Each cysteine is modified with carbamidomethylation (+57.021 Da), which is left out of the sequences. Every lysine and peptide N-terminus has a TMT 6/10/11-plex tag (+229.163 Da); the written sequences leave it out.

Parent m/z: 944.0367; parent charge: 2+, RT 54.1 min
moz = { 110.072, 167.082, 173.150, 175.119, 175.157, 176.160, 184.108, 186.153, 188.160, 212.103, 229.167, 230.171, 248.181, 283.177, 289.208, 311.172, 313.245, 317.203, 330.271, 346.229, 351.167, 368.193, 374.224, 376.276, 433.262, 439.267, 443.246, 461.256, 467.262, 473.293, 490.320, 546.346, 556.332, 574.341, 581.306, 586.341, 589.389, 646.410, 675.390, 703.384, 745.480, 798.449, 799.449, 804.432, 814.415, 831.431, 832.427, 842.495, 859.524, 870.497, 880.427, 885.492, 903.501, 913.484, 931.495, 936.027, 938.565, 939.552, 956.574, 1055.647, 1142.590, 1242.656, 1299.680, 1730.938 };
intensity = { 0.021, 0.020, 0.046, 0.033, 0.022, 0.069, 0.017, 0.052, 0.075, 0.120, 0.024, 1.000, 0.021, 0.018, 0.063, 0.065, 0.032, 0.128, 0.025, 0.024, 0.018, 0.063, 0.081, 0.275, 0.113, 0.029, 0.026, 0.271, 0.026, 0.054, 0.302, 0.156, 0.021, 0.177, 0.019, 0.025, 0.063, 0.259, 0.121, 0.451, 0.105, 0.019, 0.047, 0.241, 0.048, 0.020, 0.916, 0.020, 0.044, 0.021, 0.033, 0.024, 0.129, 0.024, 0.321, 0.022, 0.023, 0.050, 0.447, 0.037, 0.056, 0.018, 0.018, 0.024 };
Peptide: SGSLEEVPNVGVNK
Confidence: very high, 99%
PTMs: only the fixed ones
Theoretical neutral mass: 1886.0515 Da
Bonds covered: 13 of 13
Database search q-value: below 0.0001
Observed mass: 1886.059 Da
Order not fixed by the main ion series: none
Fragment assignments: 184.108 int PN-CO; 212.103 int PN; 230.171 intact tag; 289.208 a1; 311.172 int VPN; 317.203 b1; 346.229 a2; 368.193 int PNVG; 374.224 b2; 376.276 y1; 433.262 a3; 443.246 b3-H2O; 461.256 b3; 467.262 int PNVGV; 473.293 y2-NH3; 490.320 y2; 546.346 a4; 556.332 b4-H2O; 574.341 b4; 581.306 int PNVGVN; 589.389 y3; 646.410 y4; 675.390 a5; 703.384 b5; 745.480 y5; 804.432 a6; 814.415 b6-H2O; 832.427 b6; 842.495 y6-NH3; 859.524 y6; 903.501 a7; 913.484 b7-H2O; 931.495 b7; 939.552 y7-NH3; 956.574 y7; 1055.647 y8; 1142.590 b9

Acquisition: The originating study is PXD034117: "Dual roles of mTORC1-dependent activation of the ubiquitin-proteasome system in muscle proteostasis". The sample was sourced from Mus musculus. Conditions of this sample: material: skeletal muscle. The digesting enzyme was trypsin. Measurements were performed with Q Exactive HF as the instrument.